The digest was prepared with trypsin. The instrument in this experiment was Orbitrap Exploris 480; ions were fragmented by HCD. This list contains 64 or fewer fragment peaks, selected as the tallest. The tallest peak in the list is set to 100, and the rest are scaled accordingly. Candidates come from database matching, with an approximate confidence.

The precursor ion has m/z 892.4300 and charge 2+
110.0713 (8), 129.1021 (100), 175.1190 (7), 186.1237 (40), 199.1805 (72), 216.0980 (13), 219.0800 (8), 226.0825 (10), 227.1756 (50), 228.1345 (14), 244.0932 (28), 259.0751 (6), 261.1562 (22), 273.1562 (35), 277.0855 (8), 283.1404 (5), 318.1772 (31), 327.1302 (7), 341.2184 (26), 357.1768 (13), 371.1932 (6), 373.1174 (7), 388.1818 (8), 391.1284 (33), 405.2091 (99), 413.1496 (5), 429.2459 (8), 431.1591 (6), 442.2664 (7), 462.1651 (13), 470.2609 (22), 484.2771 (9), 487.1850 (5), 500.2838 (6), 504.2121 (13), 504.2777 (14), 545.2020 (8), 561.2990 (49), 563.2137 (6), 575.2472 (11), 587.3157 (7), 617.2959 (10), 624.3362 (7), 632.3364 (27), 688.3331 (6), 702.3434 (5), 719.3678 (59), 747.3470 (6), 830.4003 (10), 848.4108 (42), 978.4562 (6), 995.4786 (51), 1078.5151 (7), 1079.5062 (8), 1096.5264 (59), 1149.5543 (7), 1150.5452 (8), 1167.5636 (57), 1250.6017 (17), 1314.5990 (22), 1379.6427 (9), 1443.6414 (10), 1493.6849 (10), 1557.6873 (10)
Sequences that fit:
1) ILNEM[Oxidation]ATFESAGVSGKN (0.99)
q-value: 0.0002; Residues the ladder does not order: K16-N17
Fragment assignments: 186.1237 internal-GK, 199.1805 a2, 216.0980 internal-SAG, 219.0800 internal-M[Oxidation]A, 226.0825 internal-NE-H2O, 227.1756 b2, 228.1345 internal-LN, 244.0932 internal-NE, 259.0751 internal-EM[Oxidation]-H2O, 261.1562 y2, 273.1562 internal-SGK, 277.0855 internal-EM[Oxidation], 318.1772 y3, 341.2184 b3, 357.1768 internal-LNE, 373.1174 internal-NEM[Oxidation]-H2O, 388.1818 y4-NH3, 391.1284 internal-NEM[Oxidation], 405.2091 y4, 442.2664 a4, 462.1651 internal-NEM[Oxidation]A, 470.2609 b4, 504.2121 internal-LNEM[Oxidation], 504.2777 y5, 561.2990 y6, 617.2959 b5, 624.3362 b6-CH4SO, 632.3364 y7, 688.3331 b6, 702.3434 y8-NH3, 719.3678 y8, 830.4003 y9-H2O, 848.4108 y9, 978.4562 y10-NH3, 995.4786 y10, 1078.5151 y11-H2O, 1079.5062 y11-NH3, 1096.5264 y11, 1149.5543 y12-H2O, 1150.5452 y12-NH3, 1167.5636 y12, 1250.6017 y13-CH4SO, 1314.5990 y13, 1379.6427 b13, 1443.6414 y14, 1493.6849 y15-CH4SO, 1557.6873 y15